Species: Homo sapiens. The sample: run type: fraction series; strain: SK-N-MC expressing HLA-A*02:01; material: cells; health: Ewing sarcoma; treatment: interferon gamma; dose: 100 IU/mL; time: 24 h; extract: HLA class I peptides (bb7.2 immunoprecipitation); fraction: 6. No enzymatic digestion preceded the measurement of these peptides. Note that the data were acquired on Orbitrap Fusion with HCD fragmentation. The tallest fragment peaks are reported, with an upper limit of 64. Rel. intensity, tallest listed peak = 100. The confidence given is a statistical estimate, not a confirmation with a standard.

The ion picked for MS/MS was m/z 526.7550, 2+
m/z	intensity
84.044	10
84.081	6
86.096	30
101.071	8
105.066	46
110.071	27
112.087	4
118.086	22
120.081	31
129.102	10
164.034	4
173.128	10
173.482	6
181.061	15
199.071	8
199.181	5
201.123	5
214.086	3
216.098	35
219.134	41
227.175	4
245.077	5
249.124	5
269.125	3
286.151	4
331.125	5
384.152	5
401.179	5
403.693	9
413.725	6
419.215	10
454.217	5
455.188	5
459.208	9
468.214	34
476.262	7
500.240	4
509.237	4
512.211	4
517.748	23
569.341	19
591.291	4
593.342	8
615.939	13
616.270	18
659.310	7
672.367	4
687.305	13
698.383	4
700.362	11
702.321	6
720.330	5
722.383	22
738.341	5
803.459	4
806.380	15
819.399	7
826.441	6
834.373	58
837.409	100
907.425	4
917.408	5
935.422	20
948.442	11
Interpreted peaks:
118.086	y1
219.134	y2
593.342	y5
722.383	y6
837.409	y7
216.098	b2
331.125	b3
616.270	b5
687.305	b6
834.373	b7
935.422	b8
468.214	b8++
201.123	y2-H2O
819.399	y7-H2O
948.442	y8-NH3
199.071	b2-NH3
917.408	b8-H2O
459.208	b8-H2O++
659.310	a6
806.380	a7
907.425	a8
517.748	prec-H2O++
245.077	int. DE
249.124	int. FT
286.151	int. ER
401.179	int. DER
476.262	int. RAFT
84.044	immonium E-H2O
101.071	immonium Q
112.087	immonium R-NH3
120.081	immonium F
Plausible peptides:
#1 SQDERAFTV (confidence 99%)
Mods: none
Theoretical neutral mass: 1051.4934 Da
Mass error: +1.9 ppm
Bonds covered: 7 of 8
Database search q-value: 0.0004
Protein: Frizzled-8 (FZD8, Q9H461)
Stretches of unproven order: S1-Q2